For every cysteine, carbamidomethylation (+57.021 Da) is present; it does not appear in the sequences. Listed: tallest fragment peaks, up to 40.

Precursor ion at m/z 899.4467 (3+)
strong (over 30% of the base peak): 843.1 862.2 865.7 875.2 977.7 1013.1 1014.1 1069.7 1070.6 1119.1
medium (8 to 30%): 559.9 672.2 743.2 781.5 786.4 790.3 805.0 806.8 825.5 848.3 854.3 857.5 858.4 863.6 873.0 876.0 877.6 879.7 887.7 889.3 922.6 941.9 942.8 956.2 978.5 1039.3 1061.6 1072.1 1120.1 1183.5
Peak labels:
ion	m/z
y6	786.4
y7	857.5
y13²⁺	790.3
y14²⁺	848.3
y16²⁺	941.9
y17²⁺	977.7
y18²⁺	1013.1
y19²⁺	1069.7
y20²⁺	1119.1
y21²⁺	1183.5
y22³⁺	843.1
y23³⁺	862.2
b6	672.2
b7	743.2
b18²⁺	956.2
Call: IGCEVIAASTDSHFTHLAWINTPR (prob. 90%)
Molecular formula: C119H182N34O36S
Theoretical neutral mass: 2695.3177 Da
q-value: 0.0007
Precursor neutral mass: 2695.318 Da
Stretches of unproven order: S9-T10, S12-L17, W19-R24

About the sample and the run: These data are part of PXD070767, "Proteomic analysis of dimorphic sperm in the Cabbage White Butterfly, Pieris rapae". The biological source of the sample is Pieris rapae rapae. Sample details: health: wild-caught adult male. The peptides result from digestion with trypsin. Acquisition details: instrument Orbitrap Fusion Lumos, fragmentation CID. Fragment tolerance: 0.5 m/z.